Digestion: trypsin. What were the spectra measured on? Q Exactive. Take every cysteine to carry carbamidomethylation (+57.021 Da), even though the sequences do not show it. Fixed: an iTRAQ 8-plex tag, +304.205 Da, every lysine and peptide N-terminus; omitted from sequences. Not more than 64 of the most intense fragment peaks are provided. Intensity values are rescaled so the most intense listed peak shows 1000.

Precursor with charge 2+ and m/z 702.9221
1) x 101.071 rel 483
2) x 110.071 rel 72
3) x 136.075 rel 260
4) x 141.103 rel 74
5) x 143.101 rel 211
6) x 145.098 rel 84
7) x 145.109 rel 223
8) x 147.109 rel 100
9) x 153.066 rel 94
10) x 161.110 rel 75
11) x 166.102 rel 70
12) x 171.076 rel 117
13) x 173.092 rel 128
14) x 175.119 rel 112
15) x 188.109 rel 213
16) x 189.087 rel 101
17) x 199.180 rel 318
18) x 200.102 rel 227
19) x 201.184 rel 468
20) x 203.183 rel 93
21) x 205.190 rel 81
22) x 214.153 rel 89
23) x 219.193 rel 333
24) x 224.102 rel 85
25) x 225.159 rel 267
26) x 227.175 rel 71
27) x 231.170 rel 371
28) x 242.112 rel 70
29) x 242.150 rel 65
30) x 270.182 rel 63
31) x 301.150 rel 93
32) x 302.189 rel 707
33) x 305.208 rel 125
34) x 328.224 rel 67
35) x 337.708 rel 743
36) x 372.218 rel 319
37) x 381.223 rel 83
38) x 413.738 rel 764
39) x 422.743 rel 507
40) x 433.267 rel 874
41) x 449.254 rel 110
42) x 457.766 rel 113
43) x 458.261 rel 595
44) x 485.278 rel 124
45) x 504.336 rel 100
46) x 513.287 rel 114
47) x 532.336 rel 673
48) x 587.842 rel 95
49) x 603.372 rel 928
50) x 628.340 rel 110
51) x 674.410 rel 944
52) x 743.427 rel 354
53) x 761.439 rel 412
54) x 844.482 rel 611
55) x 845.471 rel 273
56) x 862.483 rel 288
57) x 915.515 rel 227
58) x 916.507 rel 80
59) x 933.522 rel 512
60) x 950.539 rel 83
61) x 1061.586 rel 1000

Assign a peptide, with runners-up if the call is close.
QVAASTAQLLV (high, 99%)

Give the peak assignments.
b8	1061.586
b4	674.410
b3	603.372
b1	433.267
b2	532.336
b6-H2O	844.482
b7	933.522
immonium Q	101.071
b5	761.439
y2	231.170
b5-H2O	743.427
LL-CO internal	199.180
b6	862.483
b7-H2O	915.515
AQ internal	200.102
TA internal	173.092
whole tag	305.208
ST-H2O internal	171.076
ST internal	189.087
a2	504.336
TAQ internal	301.150
QL-CO internal	214.153
TA-CO internal	145.098
LL internal	227.175
QL internal	242.150